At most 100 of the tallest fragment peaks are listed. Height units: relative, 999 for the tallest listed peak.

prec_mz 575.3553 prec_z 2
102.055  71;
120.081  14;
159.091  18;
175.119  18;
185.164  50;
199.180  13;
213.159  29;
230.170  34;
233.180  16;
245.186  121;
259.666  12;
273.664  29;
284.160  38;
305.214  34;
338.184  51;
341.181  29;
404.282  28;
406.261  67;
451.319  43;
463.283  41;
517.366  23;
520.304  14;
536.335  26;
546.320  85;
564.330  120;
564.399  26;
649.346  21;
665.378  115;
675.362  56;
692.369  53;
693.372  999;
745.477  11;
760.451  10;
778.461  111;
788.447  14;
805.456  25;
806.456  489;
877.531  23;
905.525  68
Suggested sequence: [TMTpro]-TGTELVLL [0.99]
PTMs: a TMTpro tag on the N-terminus
Theoretical neutral mass: 1148.6977 Da
Precursor error: -1.5 ppm
Explained intensity: 83%
Bonds covered: 6 of 7
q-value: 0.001
Species: Homo sapiens
Cleavage: one end was not made by the enzyme
Marked peaks: 102.055 (imm(E)), 185.164 (int LV-CO), 213.159 (int LV), 245.186 (y2), 305.214 (intact tag), 406.261 (b1), 463.283 (b2), 536.335 (a3), 546.320 (b3-H2O), 564.330 (b3), 665.378 (a4), 675.362 (b4-H2O), 693.372 (b4), 778.461 (a5), 788.447 (b5-H2O), 806.456 (b5), 877.531 (a6), 905.525 (b6)

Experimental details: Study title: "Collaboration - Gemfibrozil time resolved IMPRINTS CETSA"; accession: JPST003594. organism=Homo sapiens. Experimental condition: strain: PC3; fraction: 8. The peptides come from proteins digested with trypsin. MS instrument: Q Exactive | fragmentation: HCD.